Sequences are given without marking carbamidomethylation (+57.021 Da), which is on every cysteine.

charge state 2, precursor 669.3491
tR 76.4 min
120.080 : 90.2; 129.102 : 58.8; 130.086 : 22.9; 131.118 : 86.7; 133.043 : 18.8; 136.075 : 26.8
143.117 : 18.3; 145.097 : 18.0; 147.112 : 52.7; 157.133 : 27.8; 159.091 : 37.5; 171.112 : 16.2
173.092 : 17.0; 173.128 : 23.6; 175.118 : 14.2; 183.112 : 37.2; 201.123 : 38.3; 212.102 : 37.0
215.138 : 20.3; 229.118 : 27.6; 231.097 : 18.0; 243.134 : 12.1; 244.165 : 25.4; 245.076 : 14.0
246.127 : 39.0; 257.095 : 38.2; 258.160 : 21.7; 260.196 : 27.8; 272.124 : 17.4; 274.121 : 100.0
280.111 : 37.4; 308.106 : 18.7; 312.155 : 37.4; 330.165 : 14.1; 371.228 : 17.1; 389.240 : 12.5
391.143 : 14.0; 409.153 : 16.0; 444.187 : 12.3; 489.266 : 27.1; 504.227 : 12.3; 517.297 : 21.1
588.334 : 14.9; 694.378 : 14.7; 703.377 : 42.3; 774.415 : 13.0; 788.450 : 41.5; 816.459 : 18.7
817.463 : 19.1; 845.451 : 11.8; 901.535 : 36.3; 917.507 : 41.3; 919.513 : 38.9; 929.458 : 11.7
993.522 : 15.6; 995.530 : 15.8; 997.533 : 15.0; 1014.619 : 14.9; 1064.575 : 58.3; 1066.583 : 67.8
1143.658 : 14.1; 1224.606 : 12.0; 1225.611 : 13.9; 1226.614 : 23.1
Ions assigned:
| m/z | ion |
|---|---|
| 147.11 | y1 +K |
| 260.20 | y2 +L |
| 389.24 | y3 +E |
| 517.30 | y4 +Q |
| 703.38 | y5 +W |
| 816.46 | y6 +L |
| 917.51 | y7 +T |
| 1064.58 | y8 +F |
| 1224.61 | y9 +C |
| 274.12 | b2 +IC |
| 129.10 | y1-H2O |
| 130.09 | y1-NH3 |
| 371.23 | y3-H2O |
| 504.23 | b4-H2O |
| 246.13 | a2 |
| 391.14 | internal-CFT-H2O |
| 409.15 | internal-CFT |
| 444.19 | internal-WQE |
| 120.08 | immonium F |
| 133.04 | immonium C(cam) |
| 159.09 | immonium W |
| 817.46 | y6 isotope |
| 1225.61 | y9 isotope |
Peptide call: ICFTLWQELK (confidence 99%)
PTMs: only the fixed ones
Cleavages seen: 9 of 9
Protein match: Leucine--tRNA ligase (leuS, Q8XBN8)
Organism: Escherichia coli
Measured neutral mass: 1336.684 Da
Peptide ends: one end was not made by the enzyme
Order not shown by the fragments: none

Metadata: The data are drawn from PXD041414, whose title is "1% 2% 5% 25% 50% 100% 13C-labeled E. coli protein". The sample was taken from Escherichia coli. The sample: material: cells; medium: M9 minimal medium with glucose; extract: TCA-acetone protein extract, FASP tryptic digest; treatment: 13C-glucose labelling; dose: 5% 13C atom abundance. Proteins were proteolysed with trypsin. The fragmentation method was HCD, and the measurements were made on Orbitrap Fusion.